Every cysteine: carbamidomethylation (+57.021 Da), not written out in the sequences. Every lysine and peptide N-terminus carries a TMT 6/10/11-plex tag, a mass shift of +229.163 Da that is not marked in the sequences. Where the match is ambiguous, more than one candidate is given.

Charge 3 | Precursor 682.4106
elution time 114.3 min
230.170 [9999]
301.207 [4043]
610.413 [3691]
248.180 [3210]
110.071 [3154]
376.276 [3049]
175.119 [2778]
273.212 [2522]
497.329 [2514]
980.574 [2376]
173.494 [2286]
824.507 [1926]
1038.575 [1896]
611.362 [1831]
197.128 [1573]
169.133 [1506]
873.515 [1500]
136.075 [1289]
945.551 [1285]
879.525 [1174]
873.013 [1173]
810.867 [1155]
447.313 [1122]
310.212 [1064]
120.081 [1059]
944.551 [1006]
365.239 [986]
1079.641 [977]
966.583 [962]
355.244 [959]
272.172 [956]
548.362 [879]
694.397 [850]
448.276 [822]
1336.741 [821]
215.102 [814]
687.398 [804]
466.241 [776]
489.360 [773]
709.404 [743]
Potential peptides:
1) APVLVN(deam)AAVTYSKPR 0.99
Modifications: deamidation on N6
Formula: C88[13C]8H159N21[15N]2O25
Error: +0.6 ppm
Matched intensity: 64%
Bonds covered: 10 of 14
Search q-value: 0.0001
Source protein: ATP synthase F(0) complex subunit g, mitochondrial (ATP5MG, A0A287A725)
Organism: Sus scrofa
Observed mass: 2044.210 Da
Explained peaks:
mz,ion
230.17,tag ion
301.21,b1
610.41,b4
175.12,y1
273.21,a1
497.33,b3
980.57,y6
824.51,b6
611.36,y9²⁺
197.13,internal-PV
169.13,internal-PV-CO
873.52,y14²⁺ iso1
136.08,immonium Y
879.53,y5
873.01,y14²⁺
310.21,internal-PVL
1079.64,y7
966.58,b8
272.17,y2
1336.74,y10
215.10,internal-VN(deam)
709.40,y11-H2O²⁺

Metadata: Species of origin: Sus scrofa domesticus. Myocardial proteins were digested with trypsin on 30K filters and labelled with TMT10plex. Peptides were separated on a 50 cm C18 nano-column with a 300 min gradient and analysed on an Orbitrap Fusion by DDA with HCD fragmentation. Recorded for this sample: strain: Large White; material: myocardial tissue. For digestion, trypsin was used. These are HCD spectra acquired on Orbitrap Fusion.